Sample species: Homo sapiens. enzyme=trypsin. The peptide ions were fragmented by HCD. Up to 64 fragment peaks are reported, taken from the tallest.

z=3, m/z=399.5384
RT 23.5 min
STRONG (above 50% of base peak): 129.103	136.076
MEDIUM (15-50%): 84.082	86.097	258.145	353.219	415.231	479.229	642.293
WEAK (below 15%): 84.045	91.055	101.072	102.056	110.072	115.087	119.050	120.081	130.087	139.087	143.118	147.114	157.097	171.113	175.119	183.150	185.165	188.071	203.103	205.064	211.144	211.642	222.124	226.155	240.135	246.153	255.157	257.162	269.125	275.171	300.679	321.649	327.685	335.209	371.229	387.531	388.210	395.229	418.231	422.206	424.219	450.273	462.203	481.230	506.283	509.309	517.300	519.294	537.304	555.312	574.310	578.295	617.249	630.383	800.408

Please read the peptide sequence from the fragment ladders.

The 3+ precursor at m/z 399.5384 corresponds to a neutral mass of 1195.593 Da.

y ladder, read from the C-terminal end, beginning with water plus a proton (19.018):
y1 147.114: +128.096 = K
y2 275.171: +128.057 = Q
y3 422.206: +147.035 = M(+15.99)
y4 479.229: +57.023 = G
y5 642.293: +163.064 = Y
Subtracting the last y ion from MH+: 554.31 = residues left unassigned

The b series goes from the N-terminus, and its starting value is a proton (1.007):
b2 258.145: +257.138 = a gap, perhaps E + K, or R + T
b3 371.229: +113.084 = L/I
b5 555.312: +184.083 = a gap, perhaps P + S

These singly charged ions give only part of the sequence: [257.138]L[184.083]YGM(ox)QK. Each L may be isoleucine.

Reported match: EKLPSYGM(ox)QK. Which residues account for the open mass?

Gap 257.138 -> EK (257.138)
Gap 184.083 -> PS (184.085)
Calculated mass 1195.591 Da; observed 1195.593 Da.

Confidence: confident
Matched peaks:
147.114,y1
275.171,y2
422.206,y3
479.229,y4
642.293,y5
321.649,y5^2
258.145,b2
371.229,b3
555.312,b5
129.103,y1-H2O
130.087,y1-NH3
257.162,y2-H2O
415.231,y4-CH4SO
462.203,y4-NH3
578.295,y5-CH4SO
240.135,b2-H2O
353.219,b3-H2O
450.273,b4-H2O
537.304,b5-H2O
102.056,a1
183.150,internal-LP-CO
205.064,internal-GM(ox)
211.144,internal-LP
84.045,imm(E-H2O)
84.082,imm(K-NH3)
86.097,imm(L/I)
101.072,imm(Q)
136.076,imm(Y)